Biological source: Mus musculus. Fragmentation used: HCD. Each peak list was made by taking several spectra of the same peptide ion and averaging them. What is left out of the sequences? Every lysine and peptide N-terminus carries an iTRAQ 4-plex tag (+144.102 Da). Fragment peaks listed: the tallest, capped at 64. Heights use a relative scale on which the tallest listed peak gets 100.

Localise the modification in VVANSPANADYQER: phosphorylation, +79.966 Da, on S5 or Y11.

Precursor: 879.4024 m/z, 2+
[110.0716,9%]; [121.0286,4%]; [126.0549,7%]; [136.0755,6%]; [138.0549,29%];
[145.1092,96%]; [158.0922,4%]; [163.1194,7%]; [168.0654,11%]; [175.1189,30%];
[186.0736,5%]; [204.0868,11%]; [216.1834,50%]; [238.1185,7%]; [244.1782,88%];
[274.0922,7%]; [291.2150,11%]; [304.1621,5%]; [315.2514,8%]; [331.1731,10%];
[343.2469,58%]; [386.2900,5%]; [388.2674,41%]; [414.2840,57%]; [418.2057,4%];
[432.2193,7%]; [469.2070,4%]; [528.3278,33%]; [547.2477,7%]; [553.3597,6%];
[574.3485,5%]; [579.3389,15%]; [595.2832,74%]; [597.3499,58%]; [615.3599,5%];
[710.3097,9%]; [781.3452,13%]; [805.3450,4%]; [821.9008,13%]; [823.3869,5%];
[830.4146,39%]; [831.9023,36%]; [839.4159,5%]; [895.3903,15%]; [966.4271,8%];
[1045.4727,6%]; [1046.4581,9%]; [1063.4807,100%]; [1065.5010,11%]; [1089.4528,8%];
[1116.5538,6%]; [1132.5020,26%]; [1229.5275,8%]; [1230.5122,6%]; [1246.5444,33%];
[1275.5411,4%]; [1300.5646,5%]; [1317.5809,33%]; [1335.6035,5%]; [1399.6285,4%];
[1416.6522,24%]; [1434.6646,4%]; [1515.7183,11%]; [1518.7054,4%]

It is S5, and not Y11, that fits y4 at 595.2832, y7 at 895.3903 and y9 at 1063.4807. The peptide is VVANS[Phospho]PANADYQER; the site is S5.

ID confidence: firm, 99%
Interpreted peaks: 175.1189 [y1 +R] | 304.1621 [y2 +E] | 432.2193 [y3 +Q] | 595.2832 [y4 +Y] | 710.3097 [y5 +D] | 781.3452 [y6 +A] | 895.3903 [y7 +N] | 966.4271 [y8 +A] | 1063.4807 [y9 +P] | 244.1782 [b1 +V] | 343.2469 [b2 +V] | 414.2840 [b3 +A] | 528.3278 [b4 +N] | 158.0922 [y1-NH3] | 1045.4727 [y9-H2O] | 1046.4581 [y9-NH3] | 1132.5020 [y10-H3PO4] | 1246.5444 [y11-H3PO4] | 1317.5809 [y12-H3PO4] | 1416.6522 [y13-H3PO4] | 597.3499 [b5-H3PO4] | 216.1834 [a1] | 315.2514 [a2] | 386.2900 [a3] | 830.4146 [precursor-H3PO4 2+] | 469.2070 [int(PANAD)] | 136.0755 [Imm-Y] | 145.1092 [tag ion]